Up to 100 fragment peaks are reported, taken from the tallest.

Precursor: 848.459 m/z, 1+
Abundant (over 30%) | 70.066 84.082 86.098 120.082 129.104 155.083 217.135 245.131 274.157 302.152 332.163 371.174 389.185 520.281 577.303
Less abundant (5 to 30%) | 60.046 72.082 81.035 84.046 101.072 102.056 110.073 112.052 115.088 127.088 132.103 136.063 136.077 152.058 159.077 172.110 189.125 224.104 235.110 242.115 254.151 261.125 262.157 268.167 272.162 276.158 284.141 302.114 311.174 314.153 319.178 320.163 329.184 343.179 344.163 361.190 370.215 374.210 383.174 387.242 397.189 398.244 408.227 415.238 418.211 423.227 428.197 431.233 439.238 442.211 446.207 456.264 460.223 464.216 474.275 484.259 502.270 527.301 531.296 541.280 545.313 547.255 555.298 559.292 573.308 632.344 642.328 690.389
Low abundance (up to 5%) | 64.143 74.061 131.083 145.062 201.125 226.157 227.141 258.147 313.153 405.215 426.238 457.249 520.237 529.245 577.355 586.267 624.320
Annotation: {"132.103": "y1 +L", "189.125": "y2 +G", "276.158": "y3 +S", "423.227": "y4 +F", "520.281": "y5 +P", "577.303": "y6 +G", "690.389": "y7 +I", "159.077": "b2 +SA", "272.162": "b3 +I", "329.184": "b4 +G", "426.238": "b5 +P", "573.308": "b6 +F", "258.147": "y3-H2O", "405.215": "y4-H2O", "502.270": "y5-H2O", "559.292": "y6-H2O", "311.174": "b4-H2O", "408.227": "b5-H2O", "555.298": "b6-H2O", "642.328": "b7-H2O", "60.046": "a1", "131.083": "a2", "398.244": "a5", "545.313": "a6", "268.167": "IGP internal", "302.152": "GPF internal", "314.153": "PFS-H2O internal", "332.163": "PFS internal", "389.185": "GPFS internal", "415.238": "IGPF internal", "70.066": "immonium P", "86.098": "immonium L/I", "120.082": "immonium F"}
Proposed sequence: SAIGPFSGL (near certain)
Modifications: none
Elemental formula: C39H61N9O12
Calculated monoisotopic mass: 847.4440 Da
Matched intensity: 49%
Bonds covered: 7 of 8
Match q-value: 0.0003
Residues the ladder does not order: S1-A2

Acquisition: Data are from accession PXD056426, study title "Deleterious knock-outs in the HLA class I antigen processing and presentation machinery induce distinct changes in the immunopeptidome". Sample species: Homo sapiens. Conditions of this sample: strain: HAP1; material: cultured cells; extract: HLA class I immunopeptides (W6/32 immunoprecipitation). No digest: the peptides were measured without adding a protease. How were the spectra acquired? On Q Exactive HF, using HCD.